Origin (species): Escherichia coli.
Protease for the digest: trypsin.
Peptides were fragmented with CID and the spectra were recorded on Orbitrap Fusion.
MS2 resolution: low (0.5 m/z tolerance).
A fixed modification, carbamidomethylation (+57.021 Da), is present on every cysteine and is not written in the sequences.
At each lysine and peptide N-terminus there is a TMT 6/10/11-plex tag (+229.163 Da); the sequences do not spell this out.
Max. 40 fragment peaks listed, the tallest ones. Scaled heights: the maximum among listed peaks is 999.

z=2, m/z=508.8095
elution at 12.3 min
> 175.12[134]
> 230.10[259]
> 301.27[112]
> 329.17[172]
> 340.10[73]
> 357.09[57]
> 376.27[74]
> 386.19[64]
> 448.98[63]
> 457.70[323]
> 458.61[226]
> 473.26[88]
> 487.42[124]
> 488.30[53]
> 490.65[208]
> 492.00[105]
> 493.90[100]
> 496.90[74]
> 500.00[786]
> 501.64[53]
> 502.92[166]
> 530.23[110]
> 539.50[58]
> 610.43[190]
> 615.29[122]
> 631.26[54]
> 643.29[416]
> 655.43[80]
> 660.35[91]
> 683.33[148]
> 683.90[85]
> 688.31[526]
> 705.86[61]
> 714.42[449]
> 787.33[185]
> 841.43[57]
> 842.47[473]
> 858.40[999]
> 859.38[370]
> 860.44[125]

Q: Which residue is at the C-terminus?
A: That is arginine (R).

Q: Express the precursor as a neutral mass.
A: The calculation (m/z − 1.00728) × 2 returns 1015.604 Da.

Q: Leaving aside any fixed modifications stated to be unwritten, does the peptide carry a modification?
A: Modifications to report: none.

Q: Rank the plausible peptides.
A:
* VGSGLAQR (99%)

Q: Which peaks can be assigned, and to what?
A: 175.12 y1, 487.42 y4, 631.26 y6, 688.31 y7, 329.17 b1, 386.19 b2, 473.26 b3, 530.23 b4, 643.29 b5, 714.42 b6, 842.47 b7, 357.09 y3-NH3, 301.27 a1, 500.00 precursor-H2O²⁺, 488.30 y4 13C